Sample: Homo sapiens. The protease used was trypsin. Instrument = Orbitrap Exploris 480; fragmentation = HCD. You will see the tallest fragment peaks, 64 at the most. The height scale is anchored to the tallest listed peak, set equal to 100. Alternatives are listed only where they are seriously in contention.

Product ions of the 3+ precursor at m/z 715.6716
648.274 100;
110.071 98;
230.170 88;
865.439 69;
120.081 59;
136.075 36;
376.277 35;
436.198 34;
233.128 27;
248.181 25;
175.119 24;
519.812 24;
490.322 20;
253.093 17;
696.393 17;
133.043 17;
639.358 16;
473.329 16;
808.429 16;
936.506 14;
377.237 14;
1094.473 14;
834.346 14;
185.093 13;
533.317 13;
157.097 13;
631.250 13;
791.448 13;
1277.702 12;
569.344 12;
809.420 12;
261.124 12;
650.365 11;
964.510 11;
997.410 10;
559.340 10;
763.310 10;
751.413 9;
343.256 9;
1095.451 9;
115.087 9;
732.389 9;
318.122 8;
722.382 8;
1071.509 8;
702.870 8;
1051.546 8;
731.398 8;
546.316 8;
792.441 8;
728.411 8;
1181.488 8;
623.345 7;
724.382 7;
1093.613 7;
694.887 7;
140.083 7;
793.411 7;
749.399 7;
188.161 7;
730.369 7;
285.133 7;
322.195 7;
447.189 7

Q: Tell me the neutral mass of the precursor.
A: Taking the proton mass 1.00728 off the m/z and then multiplying by 3 gives 2143.993 Da.

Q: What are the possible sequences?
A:
1. [+229.1629]-FLC[+57.0215]TGGVSPYADPN[+0.9840]TC[+57.0215]R (good, 95%)

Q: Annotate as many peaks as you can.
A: 120.081 is imm. F, 133.043 is imm. C(cam), 136.075 is imm. Y, 157.097 is int(GV), 175.119 is y1, 185.093 is int(SP), 230.170 is cleaved tag, 233.128 is int(PY-CO), 261.124 is int(PY), 318.122 is y2-NH3, 377.237 is b1, 436.198 is y3, 447.189 is int(PYAD), 490.322 is b2, 631.250 is y5-NH3, 648.274 is y5, 650.365 is b3, 751.413 is b4, 763.310 is y6, 808.429 is b5, 834.346 is y7, 865.439 is b6, 964.510 is b7, 997.410 is y8, 1051.546 is b8, 1094.473 is y9, 1181.488 is y10

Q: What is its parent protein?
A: Complement factor B (CFB, P00751), residues 680 to 696.

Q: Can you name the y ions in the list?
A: y1, y3, y5, y6, y7, y8, y9 and y10.

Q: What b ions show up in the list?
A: b1, b2, b3, b4, b5, b6, b7 and b8.

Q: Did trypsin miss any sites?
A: The peptide contains none.